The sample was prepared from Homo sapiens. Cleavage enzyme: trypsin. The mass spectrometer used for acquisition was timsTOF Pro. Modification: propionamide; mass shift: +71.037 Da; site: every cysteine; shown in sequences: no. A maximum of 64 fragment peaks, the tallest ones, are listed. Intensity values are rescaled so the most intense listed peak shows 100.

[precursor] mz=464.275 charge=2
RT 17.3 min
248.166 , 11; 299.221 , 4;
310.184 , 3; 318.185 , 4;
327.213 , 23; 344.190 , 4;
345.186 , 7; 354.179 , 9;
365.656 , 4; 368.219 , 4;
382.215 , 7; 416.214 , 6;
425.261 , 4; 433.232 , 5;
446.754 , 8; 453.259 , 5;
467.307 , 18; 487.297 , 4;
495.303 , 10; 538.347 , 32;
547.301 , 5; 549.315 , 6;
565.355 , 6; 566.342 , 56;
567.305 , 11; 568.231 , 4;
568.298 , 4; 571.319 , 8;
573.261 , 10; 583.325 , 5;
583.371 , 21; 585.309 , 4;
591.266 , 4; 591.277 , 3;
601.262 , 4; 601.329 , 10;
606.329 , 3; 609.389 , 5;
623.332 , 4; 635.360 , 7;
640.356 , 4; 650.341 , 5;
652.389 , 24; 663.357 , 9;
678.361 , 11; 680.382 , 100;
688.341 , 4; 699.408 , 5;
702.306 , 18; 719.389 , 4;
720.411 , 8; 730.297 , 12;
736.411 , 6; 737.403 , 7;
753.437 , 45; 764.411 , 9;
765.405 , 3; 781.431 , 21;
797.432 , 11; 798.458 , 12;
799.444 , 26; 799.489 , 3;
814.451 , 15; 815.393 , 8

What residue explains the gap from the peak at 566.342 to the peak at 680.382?
Delta = 114.040; match: asparagine (N) (residue mass 114.043).

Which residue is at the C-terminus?
Lysine (K).

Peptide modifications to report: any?
No, none.

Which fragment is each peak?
[(601.33, "y6"), (814.45, "y8"), (327.21, "b3"), (495.30, "b5"), (566.34, "b6"), (680.38, "b7"), (781.43, "b8"), (344.19, "y3-H2O"), (416.21, "y4-NH3"), (797.43, "y8-NH3"), (310.18, "b3-NH3"), (549.32, "b6-NH3"), (663.36, "b7-NH3"), (382.22, "b8-H2O++"), (299.22, "a3"), (467.31, "a5"), (538.35, "a6"), (652.39, "a7"), (753.44, "a8"), (354.18, "internal PAAN")]

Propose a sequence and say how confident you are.
LGRPAANTK
How sure: 0.99
Other possibilities: none found

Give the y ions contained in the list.
y6 and y8.

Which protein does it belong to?
Small ribosomal subunit protein eS8 (RPS8, P62241), residues 29 to 37.

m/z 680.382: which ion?
m/z 680.382 corresponds to b7, i.e. the first 7 residues (LGRPAAN), charge 1+.

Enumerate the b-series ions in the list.
b3, b5, b6, b7 and b8.